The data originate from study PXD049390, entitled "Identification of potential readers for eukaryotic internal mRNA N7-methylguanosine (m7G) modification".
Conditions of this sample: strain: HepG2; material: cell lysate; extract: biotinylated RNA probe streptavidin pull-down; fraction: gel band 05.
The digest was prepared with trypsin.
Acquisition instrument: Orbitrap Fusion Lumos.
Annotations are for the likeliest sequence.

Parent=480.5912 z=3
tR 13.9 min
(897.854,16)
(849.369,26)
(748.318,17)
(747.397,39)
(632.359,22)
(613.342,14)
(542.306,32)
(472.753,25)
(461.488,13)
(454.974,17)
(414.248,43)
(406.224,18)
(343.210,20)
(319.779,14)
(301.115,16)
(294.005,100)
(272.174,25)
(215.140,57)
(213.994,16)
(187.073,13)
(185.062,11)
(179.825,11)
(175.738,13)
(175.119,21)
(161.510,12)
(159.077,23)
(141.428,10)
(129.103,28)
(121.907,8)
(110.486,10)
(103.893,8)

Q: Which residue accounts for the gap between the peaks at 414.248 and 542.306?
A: They sit 128.058 apart, and that matches glutamine (Q) (residue mass 128.059).

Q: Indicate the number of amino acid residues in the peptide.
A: It has 14 residues.

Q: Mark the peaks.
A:
- y4, 414.248
- y5, 542.306
- y2, 272.174
- a2, 159.077
- y1, 175.119
- y3, 343.210
- y8++, 406.224
- b3, 301.115
- y6, 613.342
- b2, 187.073

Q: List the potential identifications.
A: DANIKSPTAQAAPR
Posterior probability: 99%

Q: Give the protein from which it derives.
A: Isoform 2 of KH domain-containing RNA-binding protein QKI (QKI, Q96PU8-3), residues 206 to 219; it is shared, with other genes numbering 1.

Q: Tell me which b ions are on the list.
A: b2 and b3.

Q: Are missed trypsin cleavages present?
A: 1, after K5.

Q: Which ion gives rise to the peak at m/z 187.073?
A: m/z 187.073 is assigned as b2, that is, the first 2 residues (DA), charge 1+.